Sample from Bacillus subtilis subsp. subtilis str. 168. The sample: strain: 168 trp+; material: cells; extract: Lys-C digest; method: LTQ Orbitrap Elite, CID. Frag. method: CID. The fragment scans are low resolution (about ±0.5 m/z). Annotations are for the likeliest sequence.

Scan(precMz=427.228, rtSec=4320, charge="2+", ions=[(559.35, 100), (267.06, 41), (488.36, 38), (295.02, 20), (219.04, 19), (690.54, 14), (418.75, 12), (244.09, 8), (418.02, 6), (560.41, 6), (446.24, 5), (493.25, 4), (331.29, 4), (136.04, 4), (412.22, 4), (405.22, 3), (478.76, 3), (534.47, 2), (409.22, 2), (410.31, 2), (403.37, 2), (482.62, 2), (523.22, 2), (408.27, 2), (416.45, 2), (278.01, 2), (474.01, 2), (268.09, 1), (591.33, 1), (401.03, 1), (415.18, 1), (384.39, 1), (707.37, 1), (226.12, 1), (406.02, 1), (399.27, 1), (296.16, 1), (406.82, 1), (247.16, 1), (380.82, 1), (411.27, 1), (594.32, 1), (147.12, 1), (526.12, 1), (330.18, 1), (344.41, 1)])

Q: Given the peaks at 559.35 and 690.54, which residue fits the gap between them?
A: The separation is 131.19, consistent with methionine (M) at residue mass 131.04.

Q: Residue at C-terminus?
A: Lysine (K)

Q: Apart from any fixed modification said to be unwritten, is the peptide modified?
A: The answer is no.

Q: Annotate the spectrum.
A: y3 +ALK 331.29 | y4 +D 446.24 | y5 +L 559.35 | y6 +M 690.54 | b2 +YM 295.02 | a2 267.06 | y5 iso1 560.41

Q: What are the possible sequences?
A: YMLDALK (confidence 99%)